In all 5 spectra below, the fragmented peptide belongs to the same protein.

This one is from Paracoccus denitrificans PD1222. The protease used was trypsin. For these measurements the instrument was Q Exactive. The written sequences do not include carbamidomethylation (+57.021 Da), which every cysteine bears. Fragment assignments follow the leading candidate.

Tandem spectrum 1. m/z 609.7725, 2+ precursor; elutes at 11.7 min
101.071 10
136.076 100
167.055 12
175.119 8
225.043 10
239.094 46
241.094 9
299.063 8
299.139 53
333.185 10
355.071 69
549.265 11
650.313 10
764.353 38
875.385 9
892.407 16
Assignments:
imm Q	101.071
imm Y	136.076
y1	175.119
a2	299.139
y3	333.185
y5	549.265
y6	650.313
y7	764.353
y8-NH3	875.385
y8	892.407
Assignment: YYQNTTDSAR - 99%

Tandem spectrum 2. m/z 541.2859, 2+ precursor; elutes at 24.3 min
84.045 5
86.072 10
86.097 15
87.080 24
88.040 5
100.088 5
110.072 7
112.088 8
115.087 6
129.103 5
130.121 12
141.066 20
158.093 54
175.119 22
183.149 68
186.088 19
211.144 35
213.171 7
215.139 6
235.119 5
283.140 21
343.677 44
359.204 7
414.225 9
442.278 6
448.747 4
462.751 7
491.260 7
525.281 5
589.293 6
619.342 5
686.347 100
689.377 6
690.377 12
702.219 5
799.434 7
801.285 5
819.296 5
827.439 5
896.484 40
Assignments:
imm E-H2O	84.045
imm L/I	86.097
imm R-NH3	112.088
a2	158.093
y1	175.119
internal-PL-CO	183.149
b2	186.088
internal-PL	211.144
b3	283.140
y6^2	343.677
y3	359.204
y8^2	448.747
y5	589.293
y6	686.347
y7	799.434
y8	896.484
Assignment: NAPLPTESPR - 99%

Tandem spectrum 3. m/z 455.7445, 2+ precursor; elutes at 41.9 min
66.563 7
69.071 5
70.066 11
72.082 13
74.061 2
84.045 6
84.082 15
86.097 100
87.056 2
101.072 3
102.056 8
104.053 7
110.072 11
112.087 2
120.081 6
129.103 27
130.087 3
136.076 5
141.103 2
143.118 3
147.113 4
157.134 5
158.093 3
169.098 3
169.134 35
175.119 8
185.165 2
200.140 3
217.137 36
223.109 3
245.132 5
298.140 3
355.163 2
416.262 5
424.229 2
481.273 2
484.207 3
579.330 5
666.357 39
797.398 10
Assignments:
imm L/I	86.097
imm M	104.053
imm R-NH3	112.087
imm Y	136.076
y1-NH3	158.093
y1	175.119
a2	217.137
b2	245.132
y4	416.262
y5	579.330
y6	666.357
y7	797.398
Assignment: IMSYAGLR - 99%

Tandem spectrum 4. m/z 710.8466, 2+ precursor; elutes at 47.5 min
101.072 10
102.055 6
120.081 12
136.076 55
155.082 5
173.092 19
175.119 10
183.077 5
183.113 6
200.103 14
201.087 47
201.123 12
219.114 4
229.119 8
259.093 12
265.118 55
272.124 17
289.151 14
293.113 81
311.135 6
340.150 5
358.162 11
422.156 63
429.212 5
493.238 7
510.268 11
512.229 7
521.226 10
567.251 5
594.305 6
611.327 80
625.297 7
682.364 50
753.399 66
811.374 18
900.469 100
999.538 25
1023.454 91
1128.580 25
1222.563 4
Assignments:
imm E	102.055
imm F	120.081
imm Y	136.076
internal-GP	155.082
y1	175.119
internal-EV-CO	201.123
internal-FA	219.114
internal-EV	229.119
internal-EE	259.093
a2	265.118
b2	293.113
internal-EEV-H2O	340.150
internal-EEV	358.162
b3	422.156
b4	521.226
y6-NH3	594.305
y6	611.327
y7	682.364
y8	753.399
y9	900.469
y10	999.538
y11	1128.580
Assignment: YEEVFAAPNGPAR - 99%
Likely interfering peptide: AEAQPDWDAYTR (2+), giving b2 201.087, b3 272.124, y4 510.268, y5 625.297, y6 811.374, y8 1023.454

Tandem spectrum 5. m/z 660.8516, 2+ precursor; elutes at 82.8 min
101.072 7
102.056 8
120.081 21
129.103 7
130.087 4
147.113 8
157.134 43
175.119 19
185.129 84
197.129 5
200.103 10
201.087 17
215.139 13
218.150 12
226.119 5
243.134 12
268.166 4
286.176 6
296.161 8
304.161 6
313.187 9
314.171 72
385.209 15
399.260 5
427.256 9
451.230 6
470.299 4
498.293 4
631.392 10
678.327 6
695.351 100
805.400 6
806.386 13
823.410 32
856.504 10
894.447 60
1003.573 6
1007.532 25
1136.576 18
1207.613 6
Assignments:
imm Q	101.072
imm E	102.056
imm F	120.081
a2	157.134
y1	175.119
b2	185.129
internal-AQ	200.103
internal-AE	201.087
internal-EL-CO	215.139
internal-QP	226.119
internal-EL	243.134
a3	286.176
b3-H2O	296.161
y2	304.161
internal-LAQ	313.187
b3	314.171
internal-AELA	385.209
a4	399.260
b4	427.256
y3	451.230
a5	470.299
b5	498.293
y5-NH3	678.327
y5	695.351
y6-H2O	805.400
y6-NH3	806.386
y6	823.410
y7	894.447
y8	1007.532
y9	1136.576
y10	1207.613
Assignment: LAELAQPFFER - 99%

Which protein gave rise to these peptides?
Oligoendopeptidase, pepF/M3 family (Pden_1832, A1B335).

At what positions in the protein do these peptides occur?
IMSYAGLR (100-107), YYQNTTDSAR (108-117), YEEVFAAPNGPAR (150-162), NAPLPTESPR (327-336), LAELAQPFFER (358-368).

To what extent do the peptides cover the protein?
They cover 8% of the protein, 52 of its 620 residues.